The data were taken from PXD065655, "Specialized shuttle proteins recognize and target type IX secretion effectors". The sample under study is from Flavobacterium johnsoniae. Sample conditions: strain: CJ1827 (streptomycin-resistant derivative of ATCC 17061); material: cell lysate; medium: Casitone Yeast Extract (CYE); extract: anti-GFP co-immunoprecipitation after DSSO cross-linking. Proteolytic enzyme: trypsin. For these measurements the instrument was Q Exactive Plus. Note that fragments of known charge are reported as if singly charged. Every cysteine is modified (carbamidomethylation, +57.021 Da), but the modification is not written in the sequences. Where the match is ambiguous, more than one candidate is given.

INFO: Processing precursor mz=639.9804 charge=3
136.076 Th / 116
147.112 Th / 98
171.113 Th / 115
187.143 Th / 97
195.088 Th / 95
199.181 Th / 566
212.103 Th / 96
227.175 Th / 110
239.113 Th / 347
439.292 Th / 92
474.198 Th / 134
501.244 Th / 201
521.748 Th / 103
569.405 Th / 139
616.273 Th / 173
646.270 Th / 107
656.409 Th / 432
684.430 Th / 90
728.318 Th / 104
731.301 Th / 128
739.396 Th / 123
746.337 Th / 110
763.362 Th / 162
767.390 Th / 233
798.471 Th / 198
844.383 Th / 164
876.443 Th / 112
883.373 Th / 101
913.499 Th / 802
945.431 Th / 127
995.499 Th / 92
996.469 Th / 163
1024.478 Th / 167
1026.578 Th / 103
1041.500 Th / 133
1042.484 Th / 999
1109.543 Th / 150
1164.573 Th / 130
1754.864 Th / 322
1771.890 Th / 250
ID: EKYENVIPTIN[Deamidated]DYYR (near certain)
Modifications: deamidation on N11; Chemical formula: C87H128N20O29; Theoretical neutral mass: 1916.9156 Da; Matched intensity: 32%; Backbone bonds with an ion: 7 of 14; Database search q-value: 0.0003; Measured neutral mass: 1916.919 Da; Order not fixed by the main ion series: E1-V6, Y13-R15
Ions assigned: 501.24 (y3 +YYR), 616.27 (y4 +D), 731.30 (y5 +N[Deamidated]), 844.38 (y6 +I), 945.43 (y7 +T), 1042.48 (y8 +P), 521.75 (y8^2), 763.36 (b6), 876.44 (b7 +I), 1024.48 (y8-18), 746.34 (b6-17), 136.08 (imm. Y)